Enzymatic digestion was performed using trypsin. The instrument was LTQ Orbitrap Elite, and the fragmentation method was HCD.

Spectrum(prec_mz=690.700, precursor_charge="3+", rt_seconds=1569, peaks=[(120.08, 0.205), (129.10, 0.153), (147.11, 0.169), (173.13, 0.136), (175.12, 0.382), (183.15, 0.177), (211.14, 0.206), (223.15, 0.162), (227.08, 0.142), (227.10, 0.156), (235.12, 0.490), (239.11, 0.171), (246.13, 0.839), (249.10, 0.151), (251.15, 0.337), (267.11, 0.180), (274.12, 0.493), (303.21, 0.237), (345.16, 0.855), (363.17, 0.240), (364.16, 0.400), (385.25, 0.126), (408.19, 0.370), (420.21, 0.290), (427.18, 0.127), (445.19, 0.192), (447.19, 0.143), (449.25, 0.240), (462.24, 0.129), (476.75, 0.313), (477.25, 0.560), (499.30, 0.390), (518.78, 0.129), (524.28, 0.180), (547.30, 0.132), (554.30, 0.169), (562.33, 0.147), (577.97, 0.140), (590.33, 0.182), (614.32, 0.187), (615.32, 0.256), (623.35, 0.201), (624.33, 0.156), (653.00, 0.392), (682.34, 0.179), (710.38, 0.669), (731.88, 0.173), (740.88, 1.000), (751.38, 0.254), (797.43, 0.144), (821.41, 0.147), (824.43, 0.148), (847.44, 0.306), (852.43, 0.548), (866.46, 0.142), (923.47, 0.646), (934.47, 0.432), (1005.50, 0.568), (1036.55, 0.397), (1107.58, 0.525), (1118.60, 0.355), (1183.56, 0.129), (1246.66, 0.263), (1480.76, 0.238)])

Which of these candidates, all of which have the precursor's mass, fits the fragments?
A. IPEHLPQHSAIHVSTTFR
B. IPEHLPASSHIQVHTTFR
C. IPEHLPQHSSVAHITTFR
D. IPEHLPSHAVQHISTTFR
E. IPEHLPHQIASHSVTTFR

Pick E, IPEHLPHQIASHSVTTFR. Matched b and y fragment ions: 13 for A, 9 for B, 11 for C, 9 for D and 17 for E.

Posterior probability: 0.99
Marked peaks: 120.08 F immonium, 175.12 y1, 183.15 a2, 211.14 b2, 363.17 int PHQ, 364.16 int PEH, 449.25 a4, 476.75 b8^2, 477.25 b4, 524.28 y4, 547.30 int PHQIA, 562.33 a5, 590.33 b5, 615.32 y11-NH3^2, 623.35 y5, 653.00 y17^3, 710.38 y6, 731.88 y13-H2O^2, 740.88 y13^2, 797.43 y14^2, 824.43 b7, 847.44 y7, 866.46 b16-NH3^2, 934.47 y8, 1005.50 y9, 1118.60 y10, 1246.66 y11, 1480.76 y13